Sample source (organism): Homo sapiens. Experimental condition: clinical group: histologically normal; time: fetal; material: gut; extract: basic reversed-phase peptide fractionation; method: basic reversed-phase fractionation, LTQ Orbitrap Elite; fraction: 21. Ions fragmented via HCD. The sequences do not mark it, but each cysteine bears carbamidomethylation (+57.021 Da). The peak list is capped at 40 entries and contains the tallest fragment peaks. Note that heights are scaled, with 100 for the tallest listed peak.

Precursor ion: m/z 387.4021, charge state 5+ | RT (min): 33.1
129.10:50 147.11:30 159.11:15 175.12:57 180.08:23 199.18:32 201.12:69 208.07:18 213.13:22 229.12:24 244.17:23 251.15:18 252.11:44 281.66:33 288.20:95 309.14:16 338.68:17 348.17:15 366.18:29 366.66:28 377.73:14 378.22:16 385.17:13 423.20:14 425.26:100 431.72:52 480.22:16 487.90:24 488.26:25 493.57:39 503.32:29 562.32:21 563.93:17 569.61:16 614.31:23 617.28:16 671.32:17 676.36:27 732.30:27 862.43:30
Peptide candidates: {"LIDLHNHDLGENHHLR": 0.99}
Modifications: none | Elemental formula: C83H129N29O25 | Calculated monoisotopic mass: 1931.9714 Da | Error: +1.4 ppm | From protein: Polypyrimidine tract-binding protein 1 (PTBP1, P26599) | Stretches of unproven order: D3-L4, H7-D8, G10-E11
Explained peaks:
129.10 50 unassigned
147.11 30 unassigned
159.11 15 unassigned
175.12 57 y1+
180.08 23 unassigned
199.18 32 a2+
201.12 69 internal ID-CO
208.07 18 unassigned
213.13 22 y3++
229.12 24 internal ID
244.17 23 unassigned
251.15 18 internal LH
252.11 44 internal HN
281.66 33 y4++
288.20 95 y2+
309.14 16 unassigned
338.68 17 y5++
348.17 15 unassigned
366.18 29 internal DLH
366.66 28 unassigned
377.73 14 unassigned
378.22 16 unassigned
385.17 13 unassigned
423.20 14 y7-NH3++
425.26 100 y3+
431.72 52 y7++
480.22 16 internal DLHN
487.90 24 unassigned
488.26 25 y8++
493.57 39 y12+++
503.32 29 unassigned
562.32 21 y4+
563.93 17 unassigned
569.61 16 y14+++
614.31 23 y10++
617.28 16 unassigned
671.32 17 y11++
676.36 27 y5+
732.30 27 unassigned
862.43 30 y7+